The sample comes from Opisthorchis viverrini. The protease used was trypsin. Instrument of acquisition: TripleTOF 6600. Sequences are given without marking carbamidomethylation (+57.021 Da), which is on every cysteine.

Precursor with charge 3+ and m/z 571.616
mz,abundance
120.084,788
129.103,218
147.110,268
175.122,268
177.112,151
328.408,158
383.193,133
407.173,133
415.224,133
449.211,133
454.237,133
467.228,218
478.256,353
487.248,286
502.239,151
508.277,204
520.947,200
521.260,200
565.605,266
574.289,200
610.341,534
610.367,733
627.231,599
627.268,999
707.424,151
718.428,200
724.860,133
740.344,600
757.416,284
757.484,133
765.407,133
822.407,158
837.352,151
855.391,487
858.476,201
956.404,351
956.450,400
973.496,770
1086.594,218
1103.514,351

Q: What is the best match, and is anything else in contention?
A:
#1 KVGDPLFTDICEYR, probability 99%

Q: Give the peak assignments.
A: 627.27 (y4) | 120.08 (immonium F) | 973.50 (b9) | 610.37 (b6) | 740.34 (y5) | 478.26 (b9-H2O²⁺) | 956.40 (y7) | 487.25 (b9²⁺) | 757.42 (b7) | 175.12 (y1) | 565.61 (p-H2O³⁺) | 467.23 (y3) | 1086.59 (b10) | 858.48 (b8) | 574.29 (internal-PLFTD) | 837.35 (y6-H2O) | 383.19 (b4-NH3) | 449.21 (y3-H2O)

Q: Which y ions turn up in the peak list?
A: y1, y3, y4, y5 and y7.

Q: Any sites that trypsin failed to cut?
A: No cut occurred after K1, so the count is 1.

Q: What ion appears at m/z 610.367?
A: The identity of the m/z 610.367 peak is b6: the first 6 residues (KVGDPL), charge 1+.